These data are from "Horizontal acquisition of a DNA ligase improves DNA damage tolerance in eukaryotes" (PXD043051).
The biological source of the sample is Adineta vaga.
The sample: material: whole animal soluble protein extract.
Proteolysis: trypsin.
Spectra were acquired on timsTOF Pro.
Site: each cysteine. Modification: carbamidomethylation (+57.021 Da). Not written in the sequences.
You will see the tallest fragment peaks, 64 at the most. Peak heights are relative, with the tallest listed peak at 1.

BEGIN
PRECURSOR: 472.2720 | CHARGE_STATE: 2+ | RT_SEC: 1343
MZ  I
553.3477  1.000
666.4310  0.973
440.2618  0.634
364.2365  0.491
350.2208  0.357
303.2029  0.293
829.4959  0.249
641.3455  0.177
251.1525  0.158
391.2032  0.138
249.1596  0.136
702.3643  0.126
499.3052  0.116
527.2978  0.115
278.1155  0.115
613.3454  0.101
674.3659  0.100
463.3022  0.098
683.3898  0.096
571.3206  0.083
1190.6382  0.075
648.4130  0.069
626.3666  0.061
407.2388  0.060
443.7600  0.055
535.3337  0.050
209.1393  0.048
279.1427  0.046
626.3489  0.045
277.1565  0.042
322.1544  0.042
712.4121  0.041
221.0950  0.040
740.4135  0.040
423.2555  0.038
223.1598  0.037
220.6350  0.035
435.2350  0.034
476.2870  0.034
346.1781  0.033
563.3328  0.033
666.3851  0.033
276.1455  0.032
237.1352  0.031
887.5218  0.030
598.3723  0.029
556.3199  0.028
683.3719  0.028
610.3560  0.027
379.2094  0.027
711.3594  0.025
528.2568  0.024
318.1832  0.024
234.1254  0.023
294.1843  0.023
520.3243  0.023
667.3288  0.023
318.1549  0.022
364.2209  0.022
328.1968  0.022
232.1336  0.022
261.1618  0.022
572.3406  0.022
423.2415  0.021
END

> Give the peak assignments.
303.20: y3; 440.26: y4; 220.64: y4++; 553.35: y5; 666.43: y6; 829.50: y7; 443.76: y8++; 278.12: b3; 391.20: b4; 641.35: b6; 740.41: b7; 423.24: y4-NH3; 613.35: a6; 712.41: a7; 209.14: internal-HV-CO; 221.10: internal-GY; 237.14: internal-HV; 249.16: internal-YI-CO; 251.15: internal-LH; 277.16: internal-YI; 350.22: internal-LHV; 364.24: internal-ILH; 407.24: internal-LHVG; 463.30: internal-ILHV; 527.30: internal-YILH

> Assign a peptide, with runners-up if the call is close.
* GGYILHVGK [99%]

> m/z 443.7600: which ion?
The peak at m/z 443.7600 is y8++: the last 8 residues (GYILHVGK), charge 2+.

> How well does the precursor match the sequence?
m/z calculated: 472.2716. Resulting error: +0.8 ppm.